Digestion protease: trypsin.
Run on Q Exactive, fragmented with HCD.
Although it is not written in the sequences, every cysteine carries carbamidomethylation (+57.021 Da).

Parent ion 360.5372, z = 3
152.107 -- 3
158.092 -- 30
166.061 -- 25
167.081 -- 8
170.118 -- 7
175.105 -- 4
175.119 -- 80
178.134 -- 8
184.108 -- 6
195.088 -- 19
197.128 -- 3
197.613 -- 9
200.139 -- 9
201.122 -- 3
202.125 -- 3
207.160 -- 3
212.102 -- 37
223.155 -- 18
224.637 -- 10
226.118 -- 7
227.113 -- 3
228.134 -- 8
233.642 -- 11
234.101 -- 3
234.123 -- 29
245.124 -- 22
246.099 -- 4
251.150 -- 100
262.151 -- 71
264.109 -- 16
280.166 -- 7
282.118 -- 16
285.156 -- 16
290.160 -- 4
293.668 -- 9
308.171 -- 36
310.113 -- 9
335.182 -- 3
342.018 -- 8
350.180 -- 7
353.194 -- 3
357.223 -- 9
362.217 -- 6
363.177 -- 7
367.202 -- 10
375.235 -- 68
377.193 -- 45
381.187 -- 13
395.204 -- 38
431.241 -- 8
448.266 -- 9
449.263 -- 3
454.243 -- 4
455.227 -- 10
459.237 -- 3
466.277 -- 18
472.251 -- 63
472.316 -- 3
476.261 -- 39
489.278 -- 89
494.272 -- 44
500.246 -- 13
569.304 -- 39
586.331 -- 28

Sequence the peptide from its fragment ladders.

The precursor m/z of 360.5372 at charge 3+ translates to a neutral mass of 1078.590 Da.

y ladder as read from the C-terminus, with water plus a proton (19.018) as the base:
y1 175.119: +156.101 = R
y2 262.151: +87.032 = S
y3 375.235: +113.084 = L/I
y4 489.278: +114.043 = N
y5 586.331: +97.053 = P
What remains between the final y ion and the whole peptide (MH+)? 493.27 = a gap that this step does not resolve

b series, reading in from the N-terminus, initial value a proton (1.007):
b2 251.150: +250.143 = maybe H + L/I; order not shown
b3 308.171: +57.021 = G
b4 395.204: +87.033 = S
b5 494.272: +99.068 = V

What the steps support is <gap 250.143>GSVPNLSR; they leave the rest open. Each L may be isoleucine.

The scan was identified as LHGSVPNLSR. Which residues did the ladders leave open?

LH weighs 250.143, for the gap of 250.143.
The whole peptide comes to 1078.588 Da, against 1078.590 measured.

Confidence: 99%
Annotation: 175.119 y1, 262.151 y2, 375.235 y3, 489.278 y4, 586.331 y5, 293.668 y5++, 251.150 b2, 308.171 b3, 395.204 b4, 494.272 b5, 158.092 y1-NH3, 245.124 y2-NH3, 357.223 y3-H2O, 472.251 y4-NH3, 569.304 y5-NH3, 285.156 y5-NH3++, 290.160 b3-H2O, 377.193 b4-H2O, 476.261 b5-H2O, 223.155 a2, 466.277 a5, 184.108 internal-PN-CO, 195.088 internal-HG, 197.128 internal-VP, 200.139 internal-NL-CO, 201.122 internal-LS, 212.102 internal-PN, 228.134 internal-NL, 264.109 internal-HGS-H2O, 282.118 internal-HGS, 381.187 internal-HGSV